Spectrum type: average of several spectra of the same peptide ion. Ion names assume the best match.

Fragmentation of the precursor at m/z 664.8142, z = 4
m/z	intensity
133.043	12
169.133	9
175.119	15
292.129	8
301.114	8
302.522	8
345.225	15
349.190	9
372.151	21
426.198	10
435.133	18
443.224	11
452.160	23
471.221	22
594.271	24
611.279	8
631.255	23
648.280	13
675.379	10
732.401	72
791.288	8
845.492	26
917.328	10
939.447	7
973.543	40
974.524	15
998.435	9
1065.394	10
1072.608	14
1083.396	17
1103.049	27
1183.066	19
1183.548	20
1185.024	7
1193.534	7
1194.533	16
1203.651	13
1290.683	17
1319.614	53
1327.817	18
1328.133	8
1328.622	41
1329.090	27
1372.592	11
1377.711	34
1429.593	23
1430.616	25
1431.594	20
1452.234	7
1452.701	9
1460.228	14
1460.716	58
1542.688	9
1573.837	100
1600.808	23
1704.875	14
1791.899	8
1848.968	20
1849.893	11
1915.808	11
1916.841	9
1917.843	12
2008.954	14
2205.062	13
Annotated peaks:
1573.837,y15+
732.401,y7+
1328.622,precursor++
973.543,y9+
1377.711,y13+
1103.049,y21++
631.255,b5-NH3+
452.160,b3+
1183.548,y22++ isotope
1183.066,y22++
435.133,b3-NH3+
1290.683,y12+
1083.396,b9+
345.225,y3+
175.119,y1+
1072.608,y10+
2008.954,y19+
1704.875,y16+
1203.651,y11+
648.280,b5+
133.043,imm(C(cam))
675.379,y6+
1065.394,b9-H2O+
791.288,b6-NH3+
292.129,b2+
1791.899,y17+
Best candidate: QYC(cam)PVC(cam)GSMPVSSMVQIGTTQGLR
Match confidence: 99%
Modifications: carbamidomethylation on C3 and carbamidomethylation on C6
Calculated monoisotopic mass: 2655.2277 Da
Matched intensity: 50%
Bond coverage: 15 of 23
Protein: Protein FdhE (fdhE, P13024)
Position in protein: 188-211
Species: Escherichia coli

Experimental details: Biological source: Escherichia coli. Dissociation method: HCD.